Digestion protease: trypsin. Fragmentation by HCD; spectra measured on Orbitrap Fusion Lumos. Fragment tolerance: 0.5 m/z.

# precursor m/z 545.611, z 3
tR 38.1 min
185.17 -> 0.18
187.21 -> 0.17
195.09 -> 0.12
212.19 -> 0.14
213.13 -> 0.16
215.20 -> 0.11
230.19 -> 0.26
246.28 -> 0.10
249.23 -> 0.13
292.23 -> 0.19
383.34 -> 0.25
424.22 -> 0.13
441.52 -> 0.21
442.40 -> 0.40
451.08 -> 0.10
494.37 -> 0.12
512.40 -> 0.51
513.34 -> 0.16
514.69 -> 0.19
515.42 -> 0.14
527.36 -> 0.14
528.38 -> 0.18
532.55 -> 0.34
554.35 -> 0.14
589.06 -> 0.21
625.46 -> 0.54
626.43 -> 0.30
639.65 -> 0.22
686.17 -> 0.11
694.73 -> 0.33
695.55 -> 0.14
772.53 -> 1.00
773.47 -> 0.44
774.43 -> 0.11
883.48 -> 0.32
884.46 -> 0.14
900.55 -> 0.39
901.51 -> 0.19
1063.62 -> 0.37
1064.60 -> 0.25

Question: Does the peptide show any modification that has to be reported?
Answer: No modification to report.

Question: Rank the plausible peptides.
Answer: DNQTLYQFIEHVK
Reliability: 99%

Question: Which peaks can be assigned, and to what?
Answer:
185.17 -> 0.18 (none)
187.21 -> 0.17 (none)
195.09 -> 0.12 (none)
212.19 -> 0.14 (b2-H2O)
213.13 -> 0.16 (b2-NH3)
215.20 -> 0.11 (none)
230.19 -> 0.26 (b2)
246.28 -> 0.10 (y2)
249.23 -> 0.13 (none)
292.23 -> 0.19 (none)
383.34 -> 0.25 (y3)
424.22 -> 0.13 (none)
441.52 -> 0.21 (none)
442.40 -> 0.40 (none)
451.08 -> 0.10 (y7²⁺)
494.37 -> 0.12 (y4-H2O)
512.40 -> 0.51 (y4)
513.34 -> 0.16 (y4 M+1)
514.69 -> 0.19 (none)
515.42 -> 0.14 (none)
527.36 -> 0.14 (none)
528.38 -> 0.18 (none)
532.55 -> 0.34 (y8²⁺)
554.35 -> 0.14 (b5-H2O)
589.06 -> 0.21 (y9²⁺)
625.46 -> 0.54 (y5)
626.43 -> 0.30 (y5 M+1)
639.65 -> 0.22 (y10²⁺)
686.17 -> 0.11 (none)
694.73 -> 0.33 (none)
695.55 -> 0.14 (none)
772.53 -> 1.00 (y6)
773.47 -> 0.44 (y6 M+1)
774.43 -> 0.11 (none)
883.48 -> 0.32 (none)
884.46 -> 0.14 (none)
900.55 -> 0.39 (y7)
901.51 -> 0.19 (y7 M+1)
1063.62 -> 0.37 (y8)
1064.60 -> 0.25 (y8 M+1)

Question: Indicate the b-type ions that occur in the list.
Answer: b2.

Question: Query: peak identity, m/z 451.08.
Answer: Identity of m/z 451.08: y7²⁺ - the last 7 residues (QFIEHVK), charge 2+.